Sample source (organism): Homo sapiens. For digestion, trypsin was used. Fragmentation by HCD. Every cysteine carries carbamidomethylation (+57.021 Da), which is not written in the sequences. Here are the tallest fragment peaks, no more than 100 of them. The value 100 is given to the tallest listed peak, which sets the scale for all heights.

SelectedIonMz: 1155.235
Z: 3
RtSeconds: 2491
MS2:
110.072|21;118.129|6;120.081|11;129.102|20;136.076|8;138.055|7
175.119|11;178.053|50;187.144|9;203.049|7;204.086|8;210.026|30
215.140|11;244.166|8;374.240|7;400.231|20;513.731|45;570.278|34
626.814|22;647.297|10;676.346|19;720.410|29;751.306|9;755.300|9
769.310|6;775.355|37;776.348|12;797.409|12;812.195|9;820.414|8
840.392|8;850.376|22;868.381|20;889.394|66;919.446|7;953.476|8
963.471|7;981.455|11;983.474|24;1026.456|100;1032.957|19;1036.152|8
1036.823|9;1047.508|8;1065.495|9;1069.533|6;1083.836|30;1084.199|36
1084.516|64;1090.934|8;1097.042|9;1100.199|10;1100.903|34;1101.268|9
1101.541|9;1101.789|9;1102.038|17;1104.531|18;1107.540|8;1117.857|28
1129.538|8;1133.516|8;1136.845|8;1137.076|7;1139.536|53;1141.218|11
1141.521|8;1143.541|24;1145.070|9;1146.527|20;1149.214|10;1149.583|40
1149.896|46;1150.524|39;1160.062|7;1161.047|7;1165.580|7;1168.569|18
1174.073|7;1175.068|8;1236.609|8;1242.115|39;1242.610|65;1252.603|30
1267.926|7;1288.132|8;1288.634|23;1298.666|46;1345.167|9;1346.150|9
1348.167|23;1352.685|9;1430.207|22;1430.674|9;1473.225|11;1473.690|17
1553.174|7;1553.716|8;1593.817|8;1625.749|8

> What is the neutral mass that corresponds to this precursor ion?
Taking the proton mass 1.00728 off the m/z and then multiplying by 3 gives 3462.683 Da.

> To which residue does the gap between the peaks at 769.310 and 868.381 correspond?
The gap amounts to 99.071; the matching residue is valine (V) at residue mass 99.068.

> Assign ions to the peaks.
175.119 -> y1 +R | 400.231 -> y4 +PGA | 647.297 -> y6 +CS | 775.355 -> y8 +GA | 889.394 -> y9 +N | 1026.456 -> y10 +H | 513.731 -> y10^2 | 1139.536 -> y11 +L | 570.278 -> y11^2 | 1252.603 -> y12 +I | 626.814 -> y12^2 | 676.346 -> y13^2 +V | 1593.817 -> y15 +LE | 797.409 -> y15^2 | 983.474 -> y18^2 +EQD | 1047.508 -> y19^2 +K | 1104.531 -> y20^2 +N | 1168.569 -> y21^2 +Q | 1242.115 -> y22^2 +F | 1298.666 -> y23^2 +L | 1348.167 -> y24^2 +V | 1473.225 -> y26^2 +SY | 215.140 -> b2 +LT | 769.310 -> b7 | 868.381 -> b8 +V | 981.455 -> b9 +L | 1288.132 -> b22^2 | 1345.167 -> b23^2 +N | 1160.062 -> y21-NH3^2 | 751.306 -> b7-H2O | 850.376 -> b8-H2O | 963.471 -> b9-H2O | 187.144 -> a2 | 244.166 -> a3 | 840.392 -> a8 | 953.476 -> a9 | 1149.214 -> p-H2O^3 | 110.072 -> Imm-H | 120.081 -> Imm-F | 136.076 -> Imm-Y | 1242.610 -> y22^2+i | 1288.634 -> b22^2+i

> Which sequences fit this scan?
{"LTGSCSYVLFQNKEQDLEVILHNGACSPGAR": "99%"}

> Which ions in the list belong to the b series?
b2, b7, b8, b9, b22 and b23.